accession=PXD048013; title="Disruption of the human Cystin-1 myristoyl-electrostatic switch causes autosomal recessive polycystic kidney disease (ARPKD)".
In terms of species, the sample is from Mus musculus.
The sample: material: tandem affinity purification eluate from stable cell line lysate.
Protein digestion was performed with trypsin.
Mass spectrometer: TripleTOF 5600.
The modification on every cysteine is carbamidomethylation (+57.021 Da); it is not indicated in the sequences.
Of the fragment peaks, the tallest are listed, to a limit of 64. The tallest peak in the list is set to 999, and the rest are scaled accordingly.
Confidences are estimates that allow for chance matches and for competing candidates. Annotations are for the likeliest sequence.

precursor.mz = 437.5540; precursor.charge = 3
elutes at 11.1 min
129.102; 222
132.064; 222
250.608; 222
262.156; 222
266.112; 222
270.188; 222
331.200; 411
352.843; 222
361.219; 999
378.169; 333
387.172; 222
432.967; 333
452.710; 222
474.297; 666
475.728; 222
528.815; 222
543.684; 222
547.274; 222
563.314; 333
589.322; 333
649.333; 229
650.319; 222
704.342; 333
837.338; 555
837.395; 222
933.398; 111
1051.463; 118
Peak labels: y(2) at 262.156; y(3) at 361.219; y(4) at 474.297; y(5) at 589.322; y(6) at 704.342; b(7) at 837.338; b(8)^2 at 475.728; b(8)-17 at 933.398
Top candidate: AKM(+15.99)M(+15.99)LDDIVSR (confidence 0.90)
Modified residues: oxidation on M3 and oxidation on M4 | Theoretical neutral mass: 1309.6370 Da | Bonds covered: 5 of 10 | Protein match: Far upstream element-binding protein 2 (Khsrp, Q3U0V1) | Location: 205-215 | Species: Mus musculus | Order not fixed by the main ion series: A1-L5, S10-R11